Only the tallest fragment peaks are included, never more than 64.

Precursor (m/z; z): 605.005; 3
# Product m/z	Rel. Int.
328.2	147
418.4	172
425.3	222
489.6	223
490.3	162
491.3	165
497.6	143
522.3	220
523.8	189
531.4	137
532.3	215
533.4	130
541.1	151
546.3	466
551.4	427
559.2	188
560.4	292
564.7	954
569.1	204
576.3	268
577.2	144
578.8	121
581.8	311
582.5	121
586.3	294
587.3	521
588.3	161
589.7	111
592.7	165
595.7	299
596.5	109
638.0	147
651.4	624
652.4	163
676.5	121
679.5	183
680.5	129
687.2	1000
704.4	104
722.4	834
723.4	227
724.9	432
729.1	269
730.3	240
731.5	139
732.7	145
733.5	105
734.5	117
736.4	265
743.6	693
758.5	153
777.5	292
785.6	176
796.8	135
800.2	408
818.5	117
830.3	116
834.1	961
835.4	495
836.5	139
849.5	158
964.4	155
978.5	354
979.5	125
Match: VDIPPTLLEIAEDFIK
Estimated confidence: firm, 99%
Chemical formula: C85H137N17O26
Explained intensity: 45%
Bond coverage: 10 of 15
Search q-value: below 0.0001
From protein: Heat shock 70 kDa protein 12A (CGI_10024910, K1QW50)
Order taken from the database: V1-D2, P4-T6, E12-F14
Ions assigned:
m/z 328.2: b3
m/z 418.4: y7 2+
m/z 425.3: b8 2+ or b4
m/z 522.3: y4 or b5
m/z 546.3: b10 2+
m/z 581.8: b11 2+
m/z 595.7: y10 2+
m/z 651.4: y5
m/z 652.4: y5 isotope
m/z 722.4: y6
m/z 723.4: y6 isotope
m/z 736.4: b7
m/z 743.6: y13 2+
m/z 777.5: b14 2+
m/z 800.2: y14 2+
m/z 834.1: b15 2+
m/z 835.4: y7
m/z 836.5: y7 isotope
m/z 849.5: b8
m/z 964.4: y8
m/z 978.5: b9
m/z 979.5: b9 isotope

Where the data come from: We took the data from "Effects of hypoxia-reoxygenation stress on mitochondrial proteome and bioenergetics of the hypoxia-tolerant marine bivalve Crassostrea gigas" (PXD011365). Sample origin: Magallana gigas. Sample details: material: gill mitochondria; extract: phosphoprotein-enriched mitochondrial proteins. Protein cleavage by trypsin. Fragment m/z values are accurate only to about 0.5.